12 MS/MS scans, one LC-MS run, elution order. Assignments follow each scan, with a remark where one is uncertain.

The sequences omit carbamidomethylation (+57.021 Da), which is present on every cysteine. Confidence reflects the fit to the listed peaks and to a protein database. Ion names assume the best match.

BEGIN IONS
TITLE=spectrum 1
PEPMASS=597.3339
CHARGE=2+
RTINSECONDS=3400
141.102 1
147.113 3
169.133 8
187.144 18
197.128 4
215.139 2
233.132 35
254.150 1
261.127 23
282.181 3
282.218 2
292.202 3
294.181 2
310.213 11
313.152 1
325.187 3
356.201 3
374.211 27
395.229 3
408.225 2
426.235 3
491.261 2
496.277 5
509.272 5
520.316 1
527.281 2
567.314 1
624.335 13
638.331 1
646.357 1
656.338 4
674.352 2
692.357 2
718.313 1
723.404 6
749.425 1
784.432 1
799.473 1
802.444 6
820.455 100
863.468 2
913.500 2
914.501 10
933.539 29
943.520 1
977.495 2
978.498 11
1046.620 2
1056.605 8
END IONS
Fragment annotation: 820.455 y8 | 233.132 a2 | 933.539 y9 | 374.211 b3 | 261.127 b2 | 624.335 y6 | 310.213 b3-CH4SO | 723.404 y7 | 802.444 y8-H2O | 496.277 y4 | 197.128 b2-CH4SO | 395.229 y3 | 325.187 PVGA internal | 147.113 y1 | 356.201 b3-H2O | 426.235 PVGAT internal | 527.281 PVGATT internal | 294.181 y2 | 1046.620 y10 | 567.314 y5 | 254.150 PVG internal
Match: M(ox)ILPVGATTFK, very strong

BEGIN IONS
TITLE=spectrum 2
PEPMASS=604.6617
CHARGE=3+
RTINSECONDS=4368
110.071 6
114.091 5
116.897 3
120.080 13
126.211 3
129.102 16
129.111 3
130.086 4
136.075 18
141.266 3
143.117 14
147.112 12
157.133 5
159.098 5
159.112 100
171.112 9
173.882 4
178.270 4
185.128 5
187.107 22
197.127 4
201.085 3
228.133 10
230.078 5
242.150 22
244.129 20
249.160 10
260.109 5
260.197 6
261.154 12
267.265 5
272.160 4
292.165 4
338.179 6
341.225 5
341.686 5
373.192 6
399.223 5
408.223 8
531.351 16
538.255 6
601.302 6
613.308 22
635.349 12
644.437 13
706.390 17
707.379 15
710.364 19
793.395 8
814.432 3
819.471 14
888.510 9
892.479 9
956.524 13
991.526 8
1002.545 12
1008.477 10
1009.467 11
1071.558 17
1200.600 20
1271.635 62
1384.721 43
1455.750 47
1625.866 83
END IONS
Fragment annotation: 159.112 a2 | 1625.866 y15 | 1271.635 y11 | 1455.750 y13 | 1384.721 y12 | 187.107 b2 | 242.150 GLA internal | 244.129 b3 | 1200.600 y10 | 706.390 y6 | 1071.558 y9 | 129.102 y1-H2O | 819.471 y7 | 143.117 immonium K(ac) | 956.524 y8 | 120.080 immonium F | 261.154 y2 | 635.349 y5 | 147.112 y1 | 228.133 GK(ac) internal | 171.112 GL internal | 408.223 y3 | 110.071 immonium H | 185.128 LA internal | 157.133 LA-CO internal | 130.086 y1-NH3 | 201.085 AE internal
Match: SVGLALAEDHLAGK(ac)FNK, strong

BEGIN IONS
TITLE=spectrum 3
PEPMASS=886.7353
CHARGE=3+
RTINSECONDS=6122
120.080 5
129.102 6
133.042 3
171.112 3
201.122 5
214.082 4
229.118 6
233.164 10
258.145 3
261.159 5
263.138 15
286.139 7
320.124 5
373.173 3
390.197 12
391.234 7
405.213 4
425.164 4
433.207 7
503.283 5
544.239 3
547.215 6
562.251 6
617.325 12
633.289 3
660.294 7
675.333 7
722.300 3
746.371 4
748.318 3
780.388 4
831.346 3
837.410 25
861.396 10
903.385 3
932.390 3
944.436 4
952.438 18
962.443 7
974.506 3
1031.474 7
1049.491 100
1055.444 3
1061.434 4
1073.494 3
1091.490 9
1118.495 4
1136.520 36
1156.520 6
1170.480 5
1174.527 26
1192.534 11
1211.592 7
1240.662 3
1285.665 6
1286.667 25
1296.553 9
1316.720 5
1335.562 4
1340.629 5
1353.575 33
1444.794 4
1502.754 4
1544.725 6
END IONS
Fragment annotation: 1049.491 y9 | 1136.520 y10 | 1353.575 y12 | 1174.527 b11-H2O | 837.410 y7 | 952.438 y8 | 617.325 y5 | 390.197 y3 | 1192.534 b11 | 861.396 b8 | 233.164 a2 | 1296.553 y11 | 1091.490 b10 | 433.207 b4 | 1031.474 y9-H2O | 962.443 b9 | 660.294 PDGYNI internal | 675.333 b6 | 286.139 GDL internal | 229.118 DL internal | 547.215 PDGYN internal | 129.102 y1-H2O | 503.283 y4 | 201.122 DL-CO internal | 261.159 b2 | 120.080 immonium F | 320.124 FGD internal | 944.436 b9-H2O | 1335.562 y12-H2O | 780.388 y6 | 405.213 a4 | 746.371 b7 | 133.042 immonium C(cam) | 171.112 IG internal | 373.173 y3-NH3 | 258.145 y2-H2O
Match: LFGDLEADTETIGCSPDGYNINEK, strong

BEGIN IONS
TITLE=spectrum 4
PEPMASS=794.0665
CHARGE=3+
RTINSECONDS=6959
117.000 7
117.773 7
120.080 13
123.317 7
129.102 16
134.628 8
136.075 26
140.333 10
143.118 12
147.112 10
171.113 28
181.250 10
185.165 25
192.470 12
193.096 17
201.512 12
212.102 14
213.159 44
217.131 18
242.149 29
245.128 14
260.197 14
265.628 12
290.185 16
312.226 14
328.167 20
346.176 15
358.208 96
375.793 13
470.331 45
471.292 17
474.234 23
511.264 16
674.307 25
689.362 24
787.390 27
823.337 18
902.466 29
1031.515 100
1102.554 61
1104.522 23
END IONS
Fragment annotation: 1031.515 y8 | 358.208 y3 | 1102.554 y9 | 242.149 b3 | 902.466 b9 | 171.113 b2 | 787.390 b8-H2O | 136.075 immonium Y | 689.362 y5 | 474.234 PFTQ internal | 328.167 PFT-H2O internal | 217.131 PF-CO internal | 471.292 y4 | 129.102 y1-H2O | 346.176 PFT internal | 212.102 PN internal | 245.128 PF internal | 120.080 immonium F | 143.118 a2 | 147.112 y1
Match: VAAADTIYPFTQAENVW(diox)LPNK, weak

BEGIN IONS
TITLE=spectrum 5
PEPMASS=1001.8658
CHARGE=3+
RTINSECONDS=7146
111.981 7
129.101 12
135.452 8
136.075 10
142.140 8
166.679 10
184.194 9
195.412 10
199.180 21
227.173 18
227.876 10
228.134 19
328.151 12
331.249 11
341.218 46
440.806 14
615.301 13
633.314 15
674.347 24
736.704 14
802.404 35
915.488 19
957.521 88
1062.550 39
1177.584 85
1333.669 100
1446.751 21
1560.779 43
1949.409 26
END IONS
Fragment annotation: 1333.669 y11 | 1177.584 y9 | 341.218 b3 | 1560.779 y13 | 1062.550 y8 | 802.404 y6 | 674.347 y5 | 199.180 a2 | 1446.751 y12 | 228.134 IN internal | 915.488 y7 | 227.173 b2 | 328.151 PET internal
Match: IINIANTTKPETFNLGVDFLQQEIER, strong

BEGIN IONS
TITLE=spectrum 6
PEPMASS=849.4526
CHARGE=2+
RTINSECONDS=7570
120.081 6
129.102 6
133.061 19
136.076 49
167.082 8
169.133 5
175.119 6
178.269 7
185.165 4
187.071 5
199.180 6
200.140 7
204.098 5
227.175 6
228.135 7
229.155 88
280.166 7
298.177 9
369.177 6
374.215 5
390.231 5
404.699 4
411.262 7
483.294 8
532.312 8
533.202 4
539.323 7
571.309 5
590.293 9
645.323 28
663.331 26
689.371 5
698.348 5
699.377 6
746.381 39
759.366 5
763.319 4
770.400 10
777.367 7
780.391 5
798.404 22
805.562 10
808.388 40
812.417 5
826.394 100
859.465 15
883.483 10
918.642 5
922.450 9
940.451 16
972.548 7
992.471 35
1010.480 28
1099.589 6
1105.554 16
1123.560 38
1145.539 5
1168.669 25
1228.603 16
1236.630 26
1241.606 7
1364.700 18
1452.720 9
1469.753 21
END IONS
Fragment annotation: 229.155 y2 | 1469.753 b14 | 1228.603 b11 | 883.483 b8 | 770.400 b7 | 1452.720 b14-NH3 | 699.377 b6 | 571.309 b5
Match: KDDIVQAITDELGAPL, strong

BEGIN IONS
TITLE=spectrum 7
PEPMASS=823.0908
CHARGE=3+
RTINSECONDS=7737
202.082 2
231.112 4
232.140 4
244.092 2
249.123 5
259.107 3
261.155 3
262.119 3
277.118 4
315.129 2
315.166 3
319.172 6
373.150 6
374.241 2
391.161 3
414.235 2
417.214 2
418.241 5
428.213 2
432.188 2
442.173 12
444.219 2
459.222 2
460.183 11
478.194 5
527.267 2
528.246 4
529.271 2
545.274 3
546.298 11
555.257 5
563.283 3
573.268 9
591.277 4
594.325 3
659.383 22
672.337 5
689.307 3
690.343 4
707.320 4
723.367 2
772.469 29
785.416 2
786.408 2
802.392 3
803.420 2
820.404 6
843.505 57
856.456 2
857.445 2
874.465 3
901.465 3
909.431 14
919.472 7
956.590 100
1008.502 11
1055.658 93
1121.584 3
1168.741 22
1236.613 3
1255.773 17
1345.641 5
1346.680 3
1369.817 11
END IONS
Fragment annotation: 909.431 y8 | 1008.502 y9 | 919.472 b9 | 820.404 b8 | 707.320 b7 | 594.325 y5 | 1121.584 y10 | 802.392 b8-H2O | 261.155 y2 | 901.465 b9-H2O | 689.307 b7-H2O | 1236.613 y11 | 1346.680 b13 | 723.367 y6 | 374.241 y3
Match: FGTCAGLIVLAQDIVGEEGYLNK, strong

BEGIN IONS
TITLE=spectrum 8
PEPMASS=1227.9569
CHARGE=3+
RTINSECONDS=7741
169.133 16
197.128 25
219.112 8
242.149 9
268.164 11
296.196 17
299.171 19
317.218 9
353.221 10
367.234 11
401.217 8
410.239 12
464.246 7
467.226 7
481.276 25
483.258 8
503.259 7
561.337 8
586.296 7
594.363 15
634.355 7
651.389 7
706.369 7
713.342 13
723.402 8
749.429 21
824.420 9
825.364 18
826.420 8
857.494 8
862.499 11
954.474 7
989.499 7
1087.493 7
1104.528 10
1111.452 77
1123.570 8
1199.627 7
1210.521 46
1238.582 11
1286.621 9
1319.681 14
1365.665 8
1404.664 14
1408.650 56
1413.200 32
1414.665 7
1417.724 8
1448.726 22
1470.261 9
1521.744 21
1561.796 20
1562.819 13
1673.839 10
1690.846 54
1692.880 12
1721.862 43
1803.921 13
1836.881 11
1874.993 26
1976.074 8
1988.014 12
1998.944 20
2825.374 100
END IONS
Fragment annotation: 2825.374 y25 | 1111.452 y10 | 1408.650 y12 | 1210.521 y11 | 1721.862 y15 | 1413.200 y25 2+ | 1521.744 y13 | 299.171 b3 | 825.364 y7 | 1404.664 y25-NH3 2+ | 1836.881 y16 | 268.164 IPG internal | 242.149 b2 | 483.258 PGTLN internal | 857.494 b9
Match: LQGLGAGFIPGTLNTEIYDSIIK(but)VGNDTAMEMSR, weak

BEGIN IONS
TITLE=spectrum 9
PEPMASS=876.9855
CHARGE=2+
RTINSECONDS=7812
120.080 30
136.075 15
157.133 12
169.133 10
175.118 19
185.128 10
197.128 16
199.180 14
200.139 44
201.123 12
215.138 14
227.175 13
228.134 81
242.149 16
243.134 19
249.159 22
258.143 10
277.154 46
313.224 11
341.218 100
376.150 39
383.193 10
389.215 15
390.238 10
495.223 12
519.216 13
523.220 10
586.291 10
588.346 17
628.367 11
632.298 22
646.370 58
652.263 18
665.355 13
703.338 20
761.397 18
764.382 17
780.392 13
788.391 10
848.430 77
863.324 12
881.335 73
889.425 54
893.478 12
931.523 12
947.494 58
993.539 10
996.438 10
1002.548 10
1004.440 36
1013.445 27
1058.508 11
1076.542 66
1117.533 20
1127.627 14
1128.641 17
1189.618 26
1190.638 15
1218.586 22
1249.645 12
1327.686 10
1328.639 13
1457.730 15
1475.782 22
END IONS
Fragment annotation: 277.154 b2 | 249.159 a2 | 1475.782 y12 | 136.075 immonium Y | 389.215 y3 | 780.392 y6 | 665.355 y5 | 893.478 y7 | 1249.645 y10 | 390.238 b3 | 258.143 y2-NH3
Match: IYILEQVIDYLNQK isolated at M+1, weak; alternatively LYILEQVIDYLNQK isolated at M+1, weak
Mass alone cannot separate the I and L versions.

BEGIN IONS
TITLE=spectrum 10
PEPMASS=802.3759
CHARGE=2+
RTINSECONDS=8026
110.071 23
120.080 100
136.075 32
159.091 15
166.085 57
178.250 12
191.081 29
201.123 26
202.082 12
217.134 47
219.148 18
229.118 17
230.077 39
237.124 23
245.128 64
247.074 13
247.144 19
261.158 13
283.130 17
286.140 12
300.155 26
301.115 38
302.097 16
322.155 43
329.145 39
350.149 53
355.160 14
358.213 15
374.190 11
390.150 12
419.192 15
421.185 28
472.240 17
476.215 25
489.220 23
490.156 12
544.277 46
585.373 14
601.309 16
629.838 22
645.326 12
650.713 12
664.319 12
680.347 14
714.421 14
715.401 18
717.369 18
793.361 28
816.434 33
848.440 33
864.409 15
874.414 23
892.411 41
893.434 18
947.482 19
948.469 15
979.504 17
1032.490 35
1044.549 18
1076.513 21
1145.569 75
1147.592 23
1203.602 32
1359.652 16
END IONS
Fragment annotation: 120.080 immonium F | 166.085 y1 | 350.149 b2 | 322.155 a2 | 892.411 b8 | 329.145 VND internal | 301.115 NDA internal | 136.075 immonium Y | 421.185 b3 | 793.361 b7 | 476.215 FVND internal | 874.414 b8-H2O | 237.124 y2 | 159.091 immonium W | 419.192 GDVF internal | 286.140 LGD internal
Match: YWASLGDVFVNDAF, moderate

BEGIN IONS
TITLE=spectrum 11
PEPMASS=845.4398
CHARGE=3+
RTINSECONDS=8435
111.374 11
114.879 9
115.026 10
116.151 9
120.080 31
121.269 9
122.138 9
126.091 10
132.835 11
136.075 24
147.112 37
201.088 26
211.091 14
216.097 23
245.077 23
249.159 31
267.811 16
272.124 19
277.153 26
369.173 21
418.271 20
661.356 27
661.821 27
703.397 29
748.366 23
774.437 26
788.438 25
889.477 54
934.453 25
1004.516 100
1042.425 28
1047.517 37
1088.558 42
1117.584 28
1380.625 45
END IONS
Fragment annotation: 1004.516 y8 | 889.477 y7 | 1047.517 b10 | 147.112 y1 | 249.159 a2 | 703.397 y6 | 1117.584 y9 | 661.356 b6 | 277.153 b2 | 774.437 b7 | 201.088 AE internal | 136.075 immonium Y | 418.271 y4 | 272.124 AEA internal | 126.091 immonium K(ac)-NH3
Match: YIIAEALSDAVAEALDWDK(ac)ASIK, weak

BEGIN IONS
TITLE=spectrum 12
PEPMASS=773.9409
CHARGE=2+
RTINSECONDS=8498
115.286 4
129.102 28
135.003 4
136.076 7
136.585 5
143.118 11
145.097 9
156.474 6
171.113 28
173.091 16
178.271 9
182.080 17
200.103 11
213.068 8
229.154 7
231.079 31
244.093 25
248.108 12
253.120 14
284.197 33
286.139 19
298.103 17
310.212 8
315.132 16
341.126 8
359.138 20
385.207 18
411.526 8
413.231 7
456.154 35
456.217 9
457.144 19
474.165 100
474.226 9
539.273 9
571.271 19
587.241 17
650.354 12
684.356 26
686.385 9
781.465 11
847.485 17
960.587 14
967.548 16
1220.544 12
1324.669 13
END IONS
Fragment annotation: 284.197 b3 | 171.113 b2 | 182.080 y1 | 967.548 b10 | 253.120 y2 | 143.118 a2 | 136.076 immonium Y
Match: AVLIDAIEAALITAY, moderate

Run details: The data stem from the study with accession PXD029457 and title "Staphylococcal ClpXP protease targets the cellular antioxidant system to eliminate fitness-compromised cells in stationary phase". Organism(s): Staphylococcus aureus. The enzyme used for digestion was trypsin. Instrument of acquisition: Orbitrap Fusion Lumos.